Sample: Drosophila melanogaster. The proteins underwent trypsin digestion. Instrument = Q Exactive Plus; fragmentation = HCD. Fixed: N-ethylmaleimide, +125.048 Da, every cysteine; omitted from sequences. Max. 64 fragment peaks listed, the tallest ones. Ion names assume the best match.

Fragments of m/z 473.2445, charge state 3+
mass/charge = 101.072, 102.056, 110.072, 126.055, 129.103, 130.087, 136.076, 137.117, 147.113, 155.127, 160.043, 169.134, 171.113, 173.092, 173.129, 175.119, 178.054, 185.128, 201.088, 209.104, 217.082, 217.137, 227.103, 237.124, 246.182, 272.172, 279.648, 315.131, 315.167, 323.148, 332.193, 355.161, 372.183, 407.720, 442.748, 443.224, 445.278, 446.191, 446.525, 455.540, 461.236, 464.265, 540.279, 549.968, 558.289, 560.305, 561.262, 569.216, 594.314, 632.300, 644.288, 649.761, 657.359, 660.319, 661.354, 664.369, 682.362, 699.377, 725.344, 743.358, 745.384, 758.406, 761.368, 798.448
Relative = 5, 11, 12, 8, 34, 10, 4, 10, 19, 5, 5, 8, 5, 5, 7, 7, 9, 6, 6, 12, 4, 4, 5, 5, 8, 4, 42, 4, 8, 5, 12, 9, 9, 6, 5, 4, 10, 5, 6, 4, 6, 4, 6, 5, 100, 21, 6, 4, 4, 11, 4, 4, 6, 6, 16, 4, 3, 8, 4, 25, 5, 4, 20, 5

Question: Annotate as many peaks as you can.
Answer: 147.113 y1 +K | 332.193 y3 +QG | 461.236 y4 +E | 558.289 y5 +P | 279.648 y5(2+) | 657.359 y6 +V | 758.406 y7 +T | 660.319 b6 | 761.368 b7 +T | 129.103 y1-H2O | 130.087 y1-NH3 | 315.167 y3-NH3 | 443.224 y4-H2O | 540.279 y5-H2O | 743.358 b7-H2O | 372.183 b7-H2O(2+) | 227.103 int. PE | 315.131 int. EQG | 355.161 int. PEQ | 101.072 Q immonium | 102.056 E immonium

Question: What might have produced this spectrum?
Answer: VKDSTETVPEQGK
Estimated confidence: 0.99
Could also be: -